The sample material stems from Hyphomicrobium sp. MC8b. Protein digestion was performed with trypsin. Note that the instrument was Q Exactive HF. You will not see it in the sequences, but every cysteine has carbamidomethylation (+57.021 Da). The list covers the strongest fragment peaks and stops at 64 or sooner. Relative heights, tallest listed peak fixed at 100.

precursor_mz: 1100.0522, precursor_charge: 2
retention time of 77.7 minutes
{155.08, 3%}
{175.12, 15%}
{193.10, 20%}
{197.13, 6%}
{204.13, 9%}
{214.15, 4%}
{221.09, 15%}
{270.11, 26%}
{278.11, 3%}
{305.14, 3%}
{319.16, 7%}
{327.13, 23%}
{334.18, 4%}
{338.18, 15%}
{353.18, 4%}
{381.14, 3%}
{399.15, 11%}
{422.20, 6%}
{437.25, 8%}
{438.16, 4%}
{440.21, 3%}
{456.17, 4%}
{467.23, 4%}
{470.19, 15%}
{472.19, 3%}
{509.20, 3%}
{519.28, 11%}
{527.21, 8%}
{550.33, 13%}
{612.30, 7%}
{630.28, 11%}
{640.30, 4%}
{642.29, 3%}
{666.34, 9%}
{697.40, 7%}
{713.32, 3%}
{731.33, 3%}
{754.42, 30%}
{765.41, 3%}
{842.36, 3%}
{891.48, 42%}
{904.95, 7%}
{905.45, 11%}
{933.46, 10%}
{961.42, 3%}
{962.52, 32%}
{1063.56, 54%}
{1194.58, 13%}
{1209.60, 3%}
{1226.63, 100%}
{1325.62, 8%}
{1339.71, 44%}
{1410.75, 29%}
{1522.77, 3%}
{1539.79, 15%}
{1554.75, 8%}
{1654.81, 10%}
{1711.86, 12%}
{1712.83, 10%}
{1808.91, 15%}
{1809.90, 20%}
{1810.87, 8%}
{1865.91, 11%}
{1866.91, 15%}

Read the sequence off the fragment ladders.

With m/z 1100.0522 and charge 2+, the precursor has a neutral mass of 2198.090 Da.

y ladder (C-terminus first), start = water + proton (19.018):
y1 175.12: +156.10 = R
y2 338.18: +163.06 = Y
y3 437.25: +99.07 = V
y4 550.33: +113.08 = L/I
y5 697.40: +147.07 = F
y6 754.42: +57.02 = G
y7 891.48: +137.06 = H
y8 962.52: +71.04 = A
y9 1063.56: +101.04 = T
y10 1226.63: +163.07 = Y
y11 1339.71: +113.08 = L/I
y12 1410.75: +71.04 = A
y13 1539.79: +129.04 = E
y14 1654.81: +115.02 = D
y(n) 1865.91: +211.10 = possibly N + P
From the last y ion up to MH+: 333.19 = a stretch of undetermined residues

b ions: N-terminus first, starting mass one proton (1.007):
b2 221.09: +220.08 = possibly G + Y
b3 334.18: +113.09 = L/I

Partial sequence: {220.08}L{211.10}DEALYTAHGFLVYR. L = Leu or Ile.

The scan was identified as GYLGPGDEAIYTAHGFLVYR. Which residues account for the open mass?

GY accounts for the 220.08 gap (calc. 220.085).
GPG accounts for the 211.10 gap (calc. 211.096).
The peptide's calculated mass is 2198.080 Da.

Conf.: near certain
Fragment annotation: 155.08: internal GP | 175.12: y1 | 193.10: a2 | 221.09: b2 | 270.11: internal PGD | 327.13: internal GPGD | 334.18: b3 | 338.18: y2 | 399.15: internal PGDE | 437.25: y3 | 470.19: internal PGDEA | 550.33: y4 | 642.29: b7-H2O | 697.40: y5 | 754.42: y6 | 842.36: b9-H2O | 891.48: y7 | 904.95: y16++ | 905.45: y16++ M+1 | 933.46: y17++ | 962.52: y8 | 1063.56: y9 | 1209.60: y10-NH3 | 1226.63: y10 | 1339.71: y11 | 1410.75: y12 | 1522.77: y13-NH3 | 1539.79: y13 | 1654.81: y14 | 1711.86: y15 | 1808.91: y16 | 1865.91: y17 | 1866.91: y17 M+1